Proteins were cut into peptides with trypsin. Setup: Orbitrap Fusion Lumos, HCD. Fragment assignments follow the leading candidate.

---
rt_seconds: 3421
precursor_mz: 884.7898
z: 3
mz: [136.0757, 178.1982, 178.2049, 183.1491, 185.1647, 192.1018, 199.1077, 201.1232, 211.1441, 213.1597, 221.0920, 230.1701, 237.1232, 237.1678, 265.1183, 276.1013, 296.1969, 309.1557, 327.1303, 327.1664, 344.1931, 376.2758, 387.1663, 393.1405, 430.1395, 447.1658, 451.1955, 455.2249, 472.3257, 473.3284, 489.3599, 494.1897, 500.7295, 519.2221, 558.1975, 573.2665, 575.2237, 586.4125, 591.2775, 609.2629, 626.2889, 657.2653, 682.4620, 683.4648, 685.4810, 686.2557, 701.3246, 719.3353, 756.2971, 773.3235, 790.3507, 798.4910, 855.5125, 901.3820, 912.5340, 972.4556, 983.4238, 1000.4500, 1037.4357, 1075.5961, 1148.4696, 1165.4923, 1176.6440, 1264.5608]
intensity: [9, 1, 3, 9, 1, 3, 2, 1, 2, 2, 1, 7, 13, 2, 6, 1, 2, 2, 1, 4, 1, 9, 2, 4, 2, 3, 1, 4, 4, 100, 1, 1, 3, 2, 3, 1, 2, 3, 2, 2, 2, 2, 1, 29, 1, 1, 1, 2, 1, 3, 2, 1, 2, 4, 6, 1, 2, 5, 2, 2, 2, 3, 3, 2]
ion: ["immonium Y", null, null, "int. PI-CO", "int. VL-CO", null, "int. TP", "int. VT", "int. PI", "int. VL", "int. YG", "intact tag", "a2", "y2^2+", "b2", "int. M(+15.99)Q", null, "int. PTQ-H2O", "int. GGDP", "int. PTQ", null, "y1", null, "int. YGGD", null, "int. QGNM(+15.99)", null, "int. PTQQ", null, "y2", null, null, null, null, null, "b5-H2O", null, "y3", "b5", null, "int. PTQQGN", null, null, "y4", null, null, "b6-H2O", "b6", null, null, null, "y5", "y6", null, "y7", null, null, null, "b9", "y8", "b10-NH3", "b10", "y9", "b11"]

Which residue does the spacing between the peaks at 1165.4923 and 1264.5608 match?
That is a gap of 99.0685, so it matches valine (V) (residue mass 99.0684).

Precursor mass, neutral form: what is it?
The m/z less the proton mass (1.00728), all multiplied by 3, is 2651.348 Da.

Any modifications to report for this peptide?
Yes, the peptide is modified: oxidation on M9 and a TMT 6/10/11-plex tag on K22.

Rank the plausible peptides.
{"YTPTQQGNM(+15.99)QVLVTYGGDPIPK(+229.16)": "99%"}

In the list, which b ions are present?
b2, b5, b6, b9, b10 and b11.

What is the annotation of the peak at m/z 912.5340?
m/z 912.5340 corresponds to y7, i.e. the last 7 residues (GGDPIPK), charge 1+.

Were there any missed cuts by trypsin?
The peptide contains none.